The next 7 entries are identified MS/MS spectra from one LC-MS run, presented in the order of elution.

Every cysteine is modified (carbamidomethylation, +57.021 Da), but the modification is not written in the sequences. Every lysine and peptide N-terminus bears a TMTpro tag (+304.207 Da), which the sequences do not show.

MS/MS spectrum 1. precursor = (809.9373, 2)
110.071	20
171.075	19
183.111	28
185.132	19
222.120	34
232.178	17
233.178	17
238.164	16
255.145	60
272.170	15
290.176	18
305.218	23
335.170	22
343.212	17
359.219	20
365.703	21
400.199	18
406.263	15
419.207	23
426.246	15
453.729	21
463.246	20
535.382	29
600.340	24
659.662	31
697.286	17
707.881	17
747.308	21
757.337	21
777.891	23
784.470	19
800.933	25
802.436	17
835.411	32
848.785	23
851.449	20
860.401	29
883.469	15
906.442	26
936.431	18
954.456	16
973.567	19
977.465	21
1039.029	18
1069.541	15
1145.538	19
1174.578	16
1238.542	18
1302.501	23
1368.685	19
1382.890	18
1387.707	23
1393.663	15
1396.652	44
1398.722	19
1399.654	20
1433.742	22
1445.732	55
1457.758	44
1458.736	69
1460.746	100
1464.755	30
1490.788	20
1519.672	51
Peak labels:
| m/z | ion |
|---|---|
| 272.170 | y2 |
| 343.212 | y3 |
| 600.340 | y6 |
| 784.470 | y8 |
| 835.411 | b6 |
| 906.442 | b7 |
| 255.145 | y2-NH3 |
| 800.933 | p-H2O++ |
Top candidate: GGASEEALSAVAPR - fairly confident

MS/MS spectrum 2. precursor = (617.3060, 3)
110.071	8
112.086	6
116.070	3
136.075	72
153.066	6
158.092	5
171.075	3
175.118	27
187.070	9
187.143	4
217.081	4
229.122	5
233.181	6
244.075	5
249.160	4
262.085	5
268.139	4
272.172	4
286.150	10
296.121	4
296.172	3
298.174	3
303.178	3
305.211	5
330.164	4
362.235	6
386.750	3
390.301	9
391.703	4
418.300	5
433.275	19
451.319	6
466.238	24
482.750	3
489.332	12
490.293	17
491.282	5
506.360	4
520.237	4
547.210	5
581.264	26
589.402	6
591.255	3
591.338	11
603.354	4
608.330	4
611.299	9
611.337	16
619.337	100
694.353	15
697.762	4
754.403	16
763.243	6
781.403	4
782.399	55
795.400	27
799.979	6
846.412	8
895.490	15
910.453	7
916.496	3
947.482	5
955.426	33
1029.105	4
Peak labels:
| m/z | ion |
|---|---|
| 175.118 | y1 |
| 303.178 | y2 |
| 466.238 | y3 |
| 581.264 | y4 |
| 694.353 | y5 |
| 795.400 | y6 |
| 955.426 | y7 |
| 433.275 | b1 |
| 490.293 | b2 |
| 619.337 | b3 |
| 782.399 | b4 |
| 895.490 | b5 |
| 158.092 | y1-NH3 |
| 286.150 | y2-NH3 |
| 591.338 | a3 |
| 754.403 | a4 |
| 611.299 | p-H2O+++ |
| 187.070 | GE internal |
| 244.075 | CT-H2O internal |
| 262.085 | CT internal |
| 330.164 | TLD internal |
| 520.237 | LDYQ internal |
| 112.086 | imm R-NH3 |
| 136.075 | imm Y |
Top candidate: QGEYICTLDYQR - confident

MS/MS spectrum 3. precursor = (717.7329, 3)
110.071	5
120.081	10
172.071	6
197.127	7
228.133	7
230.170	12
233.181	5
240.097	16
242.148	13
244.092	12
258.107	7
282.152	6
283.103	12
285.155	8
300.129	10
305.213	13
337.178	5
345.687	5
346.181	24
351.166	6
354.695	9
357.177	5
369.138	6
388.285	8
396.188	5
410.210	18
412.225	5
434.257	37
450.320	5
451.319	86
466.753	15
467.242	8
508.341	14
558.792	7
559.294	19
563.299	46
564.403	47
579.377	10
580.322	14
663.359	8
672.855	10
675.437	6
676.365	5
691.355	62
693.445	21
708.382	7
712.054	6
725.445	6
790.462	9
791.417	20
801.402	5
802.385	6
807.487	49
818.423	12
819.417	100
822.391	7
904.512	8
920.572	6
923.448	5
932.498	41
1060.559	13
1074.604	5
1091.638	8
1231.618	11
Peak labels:
| m/z | ion |
|---|---|
| 451.319 | y1 |
| 564.403 | y2 |
| 693.445 | y3 |
| 807.487 | y4 |
| 920.572 | y5 |
| 1091.638 | y7 |
| 434.257 | b1 |
| 563.299 | b2 |
| 691.355 | b3 |
| 819.417 | b4 |
| 932.498 | b5 |
| 1060.559 | b6 |
| 1231.618 | b8 |
| 675.437 | y3-H2O |
| 790.462 | y4-NH3 |
| 1074.604 | y7-NH3 |
| 801.402 | b4-H2O |
| 802.385 | b4-NH3 |
| 663.359 | a3 |
| 791.417 | a4 |
| 712.054 | p-NH3+++ |
| 172.071 | GN internal |
| 228.133 | NI internal |
| 240.097 | EQ-H2O internal |
| 242.148 | QL internal |
| 244.092 | NE internal |
| 258.107 | EQ internal |
| 285.155 | GNI internal |
| 300.129 | QGN internal |
| 357.177 | INE internal |
| 305.213 | intact tag |
Top candidate: EEQQLQGNINELK - confident

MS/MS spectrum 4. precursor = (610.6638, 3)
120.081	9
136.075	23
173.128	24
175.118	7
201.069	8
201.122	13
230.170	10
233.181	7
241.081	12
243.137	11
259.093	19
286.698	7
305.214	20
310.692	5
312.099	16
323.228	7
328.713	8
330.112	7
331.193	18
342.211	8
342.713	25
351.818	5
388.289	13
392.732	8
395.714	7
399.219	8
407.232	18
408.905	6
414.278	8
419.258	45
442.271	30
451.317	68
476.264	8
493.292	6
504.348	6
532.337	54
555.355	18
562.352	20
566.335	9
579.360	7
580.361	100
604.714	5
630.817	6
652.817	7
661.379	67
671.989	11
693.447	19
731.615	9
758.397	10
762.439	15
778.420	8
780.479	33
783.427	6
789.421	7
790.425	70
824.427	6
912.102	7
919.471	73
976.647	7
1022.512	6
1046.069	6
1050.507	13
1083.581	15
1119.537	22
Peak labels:
| m/z | ion |
|---|---|
| 451.317 | y1 |
| 580.361 | y2 |
| 693.447 | y3 |
| 780.479 | y4 |
| 419.258 | b1 |
| 532.337 | b2 |
| 661.379 | b3 |
| 790.425 | b4 |
| 919.471 | b5 |
| 1050.507 | b6 |
| 562.352 | y2-H2O |
| 1119.537 | b7-H2O |
| 504.348 | a2 |
| 1022.512 | a6 |
| 173.128 | SL-CO internal |
| 201.122 | SL internal |
| 241.081 | EE-H2O internal |
| 259.093 | EE internal |
| 305.214 | intact tag |
Top candidate: NLEEEMSLEK - confident

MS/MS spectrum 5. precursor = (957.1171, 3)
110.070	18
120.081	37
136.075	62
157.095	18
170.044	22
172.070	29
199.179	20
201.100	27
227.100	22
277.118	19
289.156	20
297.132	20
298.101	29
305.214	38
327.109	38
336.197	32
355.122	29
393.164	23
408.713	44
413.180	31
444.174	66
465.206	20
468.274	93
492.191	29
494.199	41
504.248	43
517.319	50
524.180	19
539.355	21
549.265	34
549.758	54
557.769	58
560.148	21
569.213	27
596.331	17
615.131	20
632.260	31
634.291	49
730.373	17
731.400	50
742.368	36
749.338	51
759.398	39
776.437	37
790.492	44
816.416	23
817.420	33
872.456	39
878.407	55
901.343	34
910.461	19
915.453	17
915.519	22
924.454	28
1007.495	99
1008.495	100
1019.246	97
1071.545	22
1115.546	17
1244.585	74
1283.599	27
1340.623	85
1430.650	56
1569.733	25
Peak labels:
| m/z | ion |
|---|---|
| 1007.495 | y8 |
| 504.248 | y8++ |
| 1283.599 | y10 |
| 1340.623 | y11 |
| 468.274 | b1 |
| 596.331 | b2 |
| 759.398 | b3 |
| 816.416 | b4 |
| 1115.546 | b7 |
| 1244.585 | b8 |
| 1430.650 | b10 |
| 742.368 | b3-NH3 |
| 1569.733 | b12-NH3 |
| 731.400 | a3 |
| 444.174 | QEGE internal |
| 492.191 | PCYA internal |
| 524.180 | CYAE internal |
| 120.081 | imm F |
| 136.075 | imm Y |
| 305.214 | intact tag |
| 1008.495 | y8 isotope |
Top candidate: YQYGGNQEGEVGFEPCYAEVLR - confident

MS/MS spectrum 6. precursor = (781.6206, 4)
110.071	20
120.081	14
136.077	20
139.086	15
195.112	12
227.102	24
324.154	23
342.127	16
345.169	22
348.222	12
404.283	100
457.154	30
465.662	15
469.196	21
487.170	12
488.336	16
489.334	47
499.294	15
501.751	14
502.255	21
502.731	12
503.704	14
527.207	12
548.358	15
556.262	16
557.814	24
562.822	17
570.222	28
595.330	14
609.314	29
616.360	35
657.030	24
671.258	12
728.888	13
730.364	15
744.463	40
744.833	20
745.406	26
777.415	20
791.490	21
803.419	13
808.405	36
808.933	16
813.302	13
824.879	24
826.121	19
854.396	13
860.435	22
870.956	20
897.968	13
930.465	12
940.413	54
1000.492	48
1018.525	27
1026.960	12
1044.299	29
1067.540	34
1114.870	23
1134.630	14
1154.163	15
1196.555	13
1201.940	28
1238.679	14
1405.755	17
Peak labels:
| m/z | ion |
|---|---|
| 609.314 | y4 |
| 808.405 | y6 |
| 1196.555 | y9 |
| 940.413 | y15++ |
| 404.283 | b1 |
| 616.360 | b3 |
| 745.406 | b4 |
| 860.435 | b5 |
| 1000.492 | b7-H2O |
| 324.154 | PPE internal |
| 342.127 | PDE internal |
| 457.154 | PDED internal |
| 570.222 | PPEMD internal |
| 120.081 | imm F |
Top candidate: VPDEDASLIPPEMDNECVAQTWFR - fairly confident

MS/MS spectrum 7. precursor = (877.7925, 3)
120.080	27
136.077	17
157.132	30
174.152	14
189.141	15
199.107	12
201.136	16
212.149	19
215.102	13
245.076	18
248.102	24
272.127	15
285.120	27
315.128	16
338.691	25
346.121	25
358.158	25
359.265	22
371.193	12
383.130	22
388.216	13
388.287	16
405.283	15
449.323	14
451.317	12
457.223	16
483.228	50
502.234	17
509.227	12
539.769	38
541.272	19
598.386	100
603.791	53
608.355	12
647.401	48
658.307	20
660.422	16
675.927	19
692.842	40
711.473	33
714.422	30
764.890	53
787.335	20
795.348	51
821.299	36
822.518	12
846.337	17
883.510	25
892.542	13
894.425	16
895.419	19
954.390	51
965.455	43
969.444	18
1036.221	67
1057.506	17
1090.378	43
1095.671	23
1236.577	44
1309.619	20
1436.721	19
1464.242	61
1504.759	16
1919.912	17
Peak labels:
| m/z | ion |
|---|---|
| 451.317 | y1 |
| 598.386 | y2 |
| 711.473 | y3 |
| 795.348 | b4 |
| 894.425 | b5 |
| 965.455 | b6 |
| 120.080 | imm F |
Top candidate: EMDDVAIEDEVLEQLFK - fairly confident

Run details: This sample is of Homo sapiens origin. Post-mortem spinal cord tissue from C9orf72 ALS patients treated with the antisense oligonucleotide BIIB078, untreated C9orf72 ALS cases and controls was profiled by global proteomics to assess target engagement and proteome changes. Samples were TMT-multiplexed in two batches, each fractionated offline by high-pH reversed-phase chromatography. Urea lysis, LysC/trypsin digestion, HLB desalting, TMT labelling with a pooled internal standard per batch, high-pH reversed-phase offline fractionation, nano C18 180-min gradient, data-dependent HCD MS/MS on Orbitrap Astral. Enzyme used for proteolysis: trypsin. Fragmentation by HCD; spectra measured on Orbitrap Astral.